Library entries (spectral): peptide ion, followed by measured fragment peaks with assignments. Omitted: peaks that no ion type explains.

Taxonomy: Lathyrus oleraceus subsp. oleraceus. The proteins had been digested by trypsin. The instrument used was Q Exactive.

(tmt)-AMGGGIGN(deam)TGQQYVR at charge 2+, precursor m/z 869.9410
112.087 (3) = immonium R-NH3; 136.076 (8) = immonium Y; 157.109 (3) = y1-H2O; 158.092 (8) = y1-NH3; 175.119 (30) = y1
230.170 (86) = whole tag; 256.092 (4) = int. GN(deam)T-H2O; 257.161 (7) = y2-NH3; 273.212 (26) = a1; 274.103 (3) = int. GN(deam)T
274.188 (3) = y2; 287.135 (7) = int. TGQ; 301.207 (43) = b1; 314.146 (5) = int. GQQ; 404.253 (7) = a2
432.246 (13) = b2; 437.251 (5) = y3; 489.269 (8) = b3; 546.291 (12) = b4; 603.312 (26) = b5
688.401 (16) = a6; 716.399 (16) = b6; 750.393 (9) = y6; 773.416 (11) = b7; 834.408 (6) = y7-NH3
851.437 (100) = y7; 888.444 (24) = b8; 966.456 (7) = y8; 989.492 (9) = b9; 1174.575 (6) = b11
1307.629 (5) = y13; 1738.873 (33) = precursor
Probability correct: 0.99

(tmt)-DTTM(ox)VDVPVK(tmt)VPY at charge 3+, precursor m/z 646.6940
136.076 (7) = immonium Y; 230.170 (100) = whole tag; 279.134 (39) = y2; 317.202 (3) = a1; 345.197 (13) = b1
362.137 (3) = int. M(ox)VD; 378.202 (3) = y3; 418.250 (3) = a2; 446.244 (11) = b2; 466.295 (3) = y6++
519.297 (6) = a3; 529.282 (34) = b3-H2O; 547.292 (32) = b3; 554.386 (99) = int. PVK(tmt); 556.402 (3) = int. VK(tmt)V
630.328 (18) = b4-CH4SO; 653.454 (37) = int. VPVK(tmt); 676.314 (26) = b4-H2O; 694.328 (43) = b4; 729.396 (6) = b5-CH4SO
735.459 (5) = y4; 793.395 (5) = b5; 844.424 (76) = b6-CH4SO; 908.420 (33) = b6; 931.579 (15) = y6
943.494 (6) = b7-CH4SO; 1496.873 (8) = b10-CH4SO
Probability correct: 0.99

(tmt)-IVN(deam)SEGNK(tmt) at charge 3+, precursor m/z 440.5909
175.071 (2) = int. N(deam)S-CO; 185.056 (2) = int. N(deam)S-H2O; 189.087 (2) = int. SE-CO; 199.071 (6) = int. SE-H2O; 203.066 (2) = int. N(deam)S
215.102 (2) = int. VN(deam); 217.082 (2) = int. SE; 230.170 (100) = whole tag; 315.259 (30) = a1; 343.254 (70) = b1
376.276 (50) = y1; 414.328 (7) = a2; 442.323 (40) = b2; 473.292 (15) = y2-NH3; 490.319 (20) = y2
530.314 (8) = y3-NH3; 547.340 (40) = y3; 557.350 (64) = b3; 616.387 (6) = a4; 626.371 (27) = b4-H2O
644.382 (24) = b4; 658.372 (5) = y4-H2O; 659.361 (2) = y4-NH3; 676.383 (4) = y4; 745.429 (4) = a5
773.420 (2) = b5; 830.446 (2) = b6
Probability correct: 0.99